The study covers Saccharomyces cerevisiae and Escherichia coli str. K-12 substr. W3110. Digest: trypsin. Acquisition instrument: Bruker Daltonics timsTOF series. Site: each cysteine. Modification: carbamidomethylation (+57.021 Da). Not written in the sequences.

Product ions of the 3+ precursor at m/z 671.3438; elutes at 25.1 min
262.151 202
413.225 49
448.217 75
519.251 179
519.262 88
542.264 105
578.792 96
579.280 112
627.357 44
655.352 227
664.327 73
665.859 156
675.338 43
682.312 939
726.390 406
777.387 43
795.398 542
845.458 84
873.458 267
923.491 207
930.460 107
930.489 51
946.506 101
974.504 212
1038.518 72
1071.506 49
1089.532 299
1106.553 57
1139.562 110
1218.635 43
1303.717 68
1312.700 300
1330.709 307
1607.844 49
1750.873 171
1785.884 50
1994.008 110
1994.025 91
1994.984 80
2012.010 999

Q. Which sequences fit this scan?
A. {"RQQEIAFTDKLYAADSR": "99%"}

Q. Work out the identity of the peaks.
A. 262.151 -> y2, 413.225 -> b3, 448.217 -> y4, 519.251 -> y5, 542.264 -> b4, 627.357 -> a5, 655.352 -> b5, 665.859 -> b11²⁺, 682.312 -> y6, 726.390 -> b6, 777.387 -> y7-H2O, 795.398 -> y7, 845.458 -> a7, 873.458 -> b7, 923.491 -> y8, 946.506 -> a8, 974.504 -> b8, 1038.518 -> y9, 1089.532 -> b9, 1139.562 -> y10, 1312.700 -> b11-H2O, 1330.709 -> b11, 1750.873 -> b15, 2012.010 -> precursor

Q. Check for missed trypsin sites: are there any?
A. Yes; the enzyme missed 2, after R1 and K10.